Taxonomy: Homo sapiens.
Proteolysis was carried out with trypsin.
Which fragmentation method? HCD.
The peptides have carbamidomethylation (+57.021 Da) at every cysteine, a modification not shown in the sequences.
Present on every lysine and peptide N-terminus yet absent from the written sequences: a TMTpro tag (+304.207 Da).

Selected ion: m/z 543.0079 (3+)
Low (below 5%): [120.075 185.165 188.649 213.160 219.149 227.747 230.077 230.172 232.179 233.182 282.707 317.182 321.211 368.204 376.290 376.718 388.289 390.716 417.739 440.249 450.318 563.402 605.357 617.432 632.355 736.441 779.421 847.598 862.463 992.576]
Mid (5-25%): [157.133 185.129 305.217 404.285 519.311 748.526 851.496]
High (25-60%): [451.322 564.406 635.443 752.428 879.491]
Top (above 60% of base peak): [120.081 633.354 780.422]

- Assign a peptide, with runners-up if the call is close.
  VDNFVIALK, probability 99%

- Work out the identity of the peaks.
  780.422 [b4] | 633.354 [b3] | 120.081 [immonium F] | 451.322 [y1] | 564.406 [y2] | 879.491 [b5] | 635.443 [y3] | 752.428 [a4] | 748.526 [y4] | 519.311 [b2] | 157.133 [IA-CO internal] | 404.285 [b1] | 851.496 [a5] | 185.129 [IA internal] | 305.217 [cleaved tag] | 605.357 [a3] | 185.165 [VI-CO internal] | 376.290 [a1] | 213.160 [VI internal] | 992.576 [b6] | 230.077 [DN internal] | 282.707 [y2++] | 862.463 [b5-NH3] | 617.432 [y3-H2O] | 847.598 [y5]

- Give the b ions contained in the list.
  b1, b2, b3, b4, b5 and b6.